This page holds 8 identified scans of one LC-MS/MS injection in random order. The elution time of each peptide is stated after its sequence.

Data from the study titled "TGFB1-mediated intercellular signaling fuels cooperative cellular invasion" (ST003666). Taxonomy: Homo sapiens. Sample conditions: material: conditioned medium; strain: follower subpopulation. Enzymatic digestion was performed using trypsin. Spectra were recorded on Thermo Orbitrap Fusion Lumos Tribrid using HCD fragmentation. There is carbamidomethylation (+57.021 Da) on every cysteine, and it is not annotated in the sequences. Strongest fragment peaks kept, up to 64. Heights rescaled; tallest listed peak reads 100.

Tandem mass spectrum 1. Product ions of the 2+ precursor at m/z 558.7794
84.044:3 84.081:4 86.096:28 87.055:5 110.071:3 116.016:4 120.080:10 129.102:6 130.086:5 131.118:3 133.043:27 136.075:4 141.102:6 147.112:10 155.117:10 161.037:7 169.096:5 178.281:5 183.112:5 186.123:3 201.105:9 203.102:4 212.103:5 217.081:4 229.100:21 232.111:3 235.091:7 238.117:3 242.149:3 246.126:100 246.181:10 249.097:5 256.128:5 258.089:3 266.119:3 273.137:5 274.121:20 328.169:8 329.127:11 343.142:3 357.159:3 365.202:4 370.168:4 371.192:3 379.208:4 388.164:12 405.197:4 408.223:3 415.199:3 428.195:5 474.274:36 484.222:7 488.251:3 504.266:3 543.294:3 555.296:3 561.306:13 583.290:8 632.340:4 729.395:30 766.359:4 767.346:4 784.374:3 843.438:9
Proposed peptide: CLNPASPMVK
How sure: confident, 99%
Other candidates: n/a
Assignments: 84.081 -> immonium K-NH3; 86.096 -> immonium L/I; 87.055 -> immonium N; 129.102 -> y1-H2O; 130.086 -> y1-NH3; 133.043 -> a1; 141.102 -> int(PA-CO); 147.112 -> y1; 169.096 -> int(PA); 201.105 -> int(PM-CO); 212.103 -> int(NP); 229.100 -> int(PM); 238.117 -> int(PAS-H2O); 246.126 -> a2; 246.181 -> y2; 256.128 -> int(PAS); 274.121 -> b2; 328.169 -> int(PMV); 365.202 -> y7(2+); 388.164 -> b3; 415.199 -> int(SPMV); 474.274 -> y4; 484.222 -> int(PASPM); 543.294 -> y5-H2O; 561.306 -> y5; 583.290 -> int(PASPMV); 632.340 -> y6; 729.395 -> y7; 843.438 -> y8
Retention time: 15.4 min

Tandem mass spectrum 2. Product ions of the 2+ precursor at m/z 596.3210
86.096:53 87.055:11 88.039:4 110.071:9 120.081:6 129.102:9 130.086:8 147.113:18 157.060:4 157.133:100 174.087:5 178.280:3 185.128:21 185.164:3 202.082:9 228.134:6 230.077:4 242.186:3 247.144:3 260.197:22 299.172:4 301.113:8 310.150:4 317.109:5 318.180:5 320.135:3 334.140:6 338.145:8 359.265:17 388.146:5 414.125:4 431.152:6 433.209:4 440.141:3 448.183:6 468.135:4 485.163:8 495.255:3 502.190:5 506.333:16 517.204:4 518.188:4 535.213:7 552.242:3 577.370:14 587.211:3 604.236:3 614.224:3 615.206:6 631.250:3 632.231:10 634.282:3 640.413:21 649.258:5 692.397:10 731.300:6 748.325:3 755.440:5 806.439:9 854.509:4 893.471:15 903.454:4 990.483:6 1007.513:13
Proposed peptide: ALNSNDAFVLK
How sure: confident, 99%
Other candidates: n/a
Assignments: 86.096 -> immonium L/I; 87.055 -> immonium N; 88.039 -> immonium D; 120.081 -> immonium F; 129.102 -> y1-H2O; 130.086 -> y1-NH3; 147.113 -> y1; 157.133 -> a2; 174.087 -> int(NS-CO); 185.128 -> b2; 202.082 -> int(NS); 228.134 -> int(LN); 230.077 -> int(ND); 242.186 -> y2-H2O; 247.144 -> int(FV); 260.197 -> y2; 299.172 -> b3; 301.113 -> int(NDA); 317.109 -> int(SND); 318.180 -> int(AFV); 334.140 -> int(DAF); 359.265 -> y3; 388.146 -> int(SNDA); 431.152 -> int(NSND); 433.209 -> int(DAFV); 448.183 -> int(NDAF); 495.255 -> y9-H2O(2+); 506.333 -> y4; 577.370 -> y5; 692.397 -> y6; 806.439 -> y7; 893.471 -> y8; 990.483 -> y9-NH3; 1007.513 -> y9
Retention time: 25.2 min

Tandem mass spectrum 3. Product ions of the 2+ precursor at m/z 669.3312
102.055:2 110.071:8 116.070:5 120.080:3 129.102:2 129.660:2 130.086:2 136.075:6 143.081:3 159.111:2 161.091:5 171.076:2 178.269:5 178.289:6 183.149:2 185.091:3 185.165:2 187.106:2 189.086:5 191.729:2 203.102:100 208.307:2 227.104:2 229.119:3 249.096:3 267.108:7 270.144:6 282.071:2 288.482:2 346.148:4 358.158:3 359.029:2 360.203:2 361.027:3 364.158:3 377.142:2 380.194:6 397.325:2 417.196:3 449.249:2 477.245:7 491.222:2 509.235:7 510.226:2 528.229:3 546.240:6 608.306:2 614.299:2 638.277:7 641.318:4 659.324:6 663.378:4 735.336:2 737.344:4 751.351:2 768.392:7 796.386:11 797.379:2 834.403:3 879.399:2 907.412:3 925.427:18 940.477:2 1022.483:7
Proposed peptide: STVEELHEPIPS
How sure: confident, 99%
Other candidates: n/a
Assignments: 102.055 -> immonium E; 110.071 -> immonium H; 161.091 -> a2; 171.076 -> b2-H2O; 185.091 -> y2-H2O; 189.086 -> b2; 203.102 -> y2; 227.104 -> int(EP); 229.119 -> int(VE); 249.096 -> int(HE-H2O); 267.108 -> int(HE); 270.144 -> b3-H2O; 346.148 -> int(HEP-H2O); 358.158 -> int(VEE); 364.158 -> int(HEP); 380.194 -> int(ELH); 417.196 -> b4; 477.245 -> int(LHEP); 509.235 -> int(EELH); 528.229 -> b5-H2O; 546.240 -> b5; 641.318 -> b6-H2O; 659.324 -> b6; 768.392 -> a7; 796.386 -> b7; 907.412 -> b8-H2O; 925.427 -> b8; 1022.483 -> b9
Retention time: 23.8 min

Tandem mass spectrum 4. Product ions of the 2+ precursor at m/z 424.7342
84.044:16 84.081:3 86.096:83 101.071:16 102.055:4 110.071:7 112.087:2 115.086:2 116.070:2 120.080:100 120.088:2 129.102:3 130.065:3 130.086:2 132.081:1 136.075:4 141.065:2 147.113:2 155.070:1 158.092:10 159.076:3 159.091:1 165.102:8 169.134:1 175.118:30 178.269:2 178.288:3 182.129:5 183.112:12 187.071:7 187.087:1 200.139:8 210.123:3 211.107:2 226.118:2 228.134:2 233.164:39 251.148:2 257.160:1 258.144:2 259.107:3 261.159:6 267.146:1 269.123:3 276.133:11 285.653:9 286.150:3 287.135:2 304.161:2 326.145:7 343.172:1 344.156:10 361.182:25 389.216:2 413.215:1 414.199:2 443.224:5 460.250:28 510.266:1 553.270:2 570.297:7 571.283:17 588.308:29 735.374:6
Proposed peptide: LFQVGER
How sure: confident, 99%
Other candidates: n/a
Assignments: 84.044 -> immonium E-H2O; 86.096 -> immonium L/I; 101.071 -> immonium Q; 102.055 -> immonium E; 112.087 -> immonium R-NH3; 120.080 -> immonium F; 158.092 -> y1-NH3; 159.076 -> int(GE-CO); 175.118 -> y1; 187.071 -> int(GE); 200.139 -> int(QV-CO); 228.134 -> int(QV); 233.164 -> a2; 261.159 -> b2; 276.133 -> int(FQ); 285.653 -> y5-H2O(2+); 286.150 -> y2-H2O; 287.135 -> y2-NH3; 304.161 -> y2; 343.172 -> y3-H2O; 344.156 -> y3-NH3; 361.182 -> y3; 389.216 -> b3; 414.199 -> int(QVGE); 443.224 -> y4-NH3; 460.250 -> y4; 570.297 -> y5-H2O; 571.283 -> y5-NH3; 588.308 -> y5; 735.374 -> y6
Retention time: 13.3 min

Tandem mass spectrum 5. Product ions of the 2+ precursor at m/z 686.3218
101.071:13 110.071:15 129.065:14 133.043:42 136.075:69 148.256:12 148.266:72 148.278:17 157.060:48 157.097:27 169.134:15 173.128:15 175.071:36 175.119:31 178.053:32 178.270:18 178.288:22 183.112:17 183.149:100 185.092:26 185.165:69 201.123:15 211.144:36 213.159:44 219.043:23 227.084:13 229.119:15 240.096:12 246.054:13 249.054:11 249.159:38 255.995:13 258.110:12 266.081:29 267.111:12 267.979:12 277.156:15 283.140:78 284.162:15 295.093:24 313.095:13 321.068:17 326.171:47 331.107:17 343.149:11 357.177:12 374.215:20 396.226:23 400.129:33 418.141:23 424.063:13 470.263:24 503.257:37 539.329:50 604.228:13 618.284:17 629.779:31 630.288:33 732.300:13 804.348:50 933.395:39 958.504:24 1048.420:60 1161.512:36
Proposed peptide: IPLDEGEDEAQR
How sure: confident, 99%
Other candidates: n/a
Assignments: 101.071 -> immonium Q; 175.119 -> y1; 183.149 -> a2; 211.144 -> b2; 326.171 -> int(PLD); 374.215 -> y3; 503.257 -> y4; 618.284 -> y5; 629.779 -> y11(2+); 804.348 -> y7; 933.395 -> y8; 1048.420 -> y9; 1161.512 -> y10
Retention time: 12.9 min

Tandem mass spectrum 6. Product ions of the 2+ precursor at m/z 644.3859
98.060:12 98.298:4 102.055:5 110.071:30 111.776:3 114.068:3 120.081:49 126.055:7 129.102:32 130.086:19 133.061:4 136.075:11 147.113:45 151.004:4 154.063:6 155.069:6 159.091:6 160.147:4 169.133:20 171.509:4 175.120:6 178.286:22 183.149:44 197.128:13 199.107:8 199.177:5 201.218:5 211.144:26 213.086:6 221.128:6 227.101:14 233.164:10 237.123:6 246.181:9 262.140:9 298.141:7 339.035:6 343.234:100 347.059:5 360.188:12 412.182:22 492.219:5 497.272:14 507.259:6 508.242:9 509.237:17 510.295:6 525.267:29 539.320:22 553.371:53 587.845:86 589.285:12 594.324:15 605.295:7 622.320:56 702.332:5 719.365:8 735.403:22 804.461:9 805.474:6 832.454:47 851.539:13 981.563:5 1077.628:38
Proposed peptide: IPPEANIPIPVK
How sure: confident, 99%
Other candidates: n/a
Assignments: 102.055 -> immonium E; 129.102 -> y1-H2O; 130.086 -> y1-NH3; 147.113 -> y1; 169.133 -> int(PV-CO); 183.149 -> a2; 197.128 -> int(PV); 199.107 -> int(PE-CO); 211.144 -> b2; 227.101 -> int(PE); 246.181 -> y2; 298.141 -> int(PEA); 343.234 -> y3; 412.182 -> int(PEAN); 509.237 -> int(PPEAN); 525.267 -> int(PEANI); 539.320 -> y10(2+); 553.371 -> y5; 587.845 -> y11(2+); 594.324 -> a6; 605.295 -> b6-NH3; 622.320 -> b6; 735.403 -> b7; 804.461 -> a8; 832.454 -> b8; 851.539 -> y8; 1077.628 -> y10
Retention time: 36.6 min

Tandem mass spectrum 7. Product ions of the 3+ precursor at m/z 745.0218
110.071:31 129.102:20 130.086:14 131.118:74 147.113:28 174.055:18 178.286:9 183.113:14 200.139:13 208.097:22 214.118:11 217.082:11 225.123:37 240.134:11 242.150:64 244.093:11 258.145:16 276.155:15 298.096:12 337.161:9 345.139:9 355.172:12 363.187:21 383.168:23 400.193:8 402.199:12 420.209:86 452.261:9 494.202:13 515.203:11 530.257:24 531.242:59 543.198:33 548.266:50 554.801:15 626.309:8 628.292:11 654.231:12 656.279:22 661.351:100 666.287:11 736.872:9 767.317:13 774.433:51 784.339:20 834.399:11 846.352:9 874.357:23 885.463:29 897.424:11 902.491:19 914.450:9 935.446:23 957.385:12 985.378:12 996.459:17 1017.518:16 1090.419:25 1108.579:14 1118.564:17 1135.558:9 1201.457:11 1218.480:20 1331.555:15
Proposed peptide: LQSGTHCLW[+31.9898]TDQLLQGSEK
How sure: probable, 90%
Other candidates: n/a
Assignments: 110.071 -> immonium H; 129.102 -> y1-H2O; 130.086 -> y1-NH3; 147.113 -> y1; 217.082 -> int(TD); 225.123 -> b2-NH3; 242.150 -> b2; 244.093 -> int(DQ); 258.145 -> y2-H2O; 276.155 -> y2; 298.096 -> int(HC); 345.139 -> int(TDQ); 363.187 -> y3; 383.168 -> int(SGTH); 402.199 -> y4-H2O; 420.209 -> y4; 530.257 -> y5-H2O; 531.242 -> y5-NH3; 548.266 -> y5; 661.351 -> y6; 666.287 -> b11(2+); 767.317 -> b7-NH3; 774.433 -> y7; 784.339 -> b7; 834.399 -> b14-H2O(2+); 885.463 -> y8-NH3; 897.424 -> b8; 902.491 -> y8; 996.459 -> y17(2+); 1017.518 -> y9; 1118.564 -> y10; 1331.555 -> b11
Retention time: 28.6 min

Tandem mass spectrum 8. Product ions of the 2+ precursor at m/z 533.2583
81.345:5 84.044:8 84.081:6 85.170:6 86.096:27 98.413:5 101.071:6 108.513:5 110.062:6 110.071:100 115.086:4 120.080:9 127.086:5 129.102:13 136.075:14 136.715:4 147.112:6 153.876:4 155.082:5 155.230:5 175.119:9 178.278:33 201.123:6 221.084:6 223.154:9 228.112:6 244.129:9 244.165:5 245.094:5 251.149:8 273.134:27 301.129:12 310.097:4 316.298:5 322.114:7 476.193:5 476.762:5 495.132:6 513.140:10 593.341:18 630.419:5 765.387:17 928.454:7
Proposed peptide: HYGDISAFR
How sure: confident, 98%
Other candidates: n/a
Assignments: 86.096 -> immonium L/I; 110.071 -> immonium H; 120.080 -> immonium F; 136.075 -> immonium Y; 175.119 -> y1; 201.123 -> int(IS); 273.134 -> a2; 301.129 -> b2; 593.341 -> y5; 765.387 -> y7; 928.454 -> y8
Retention time: 12.9 min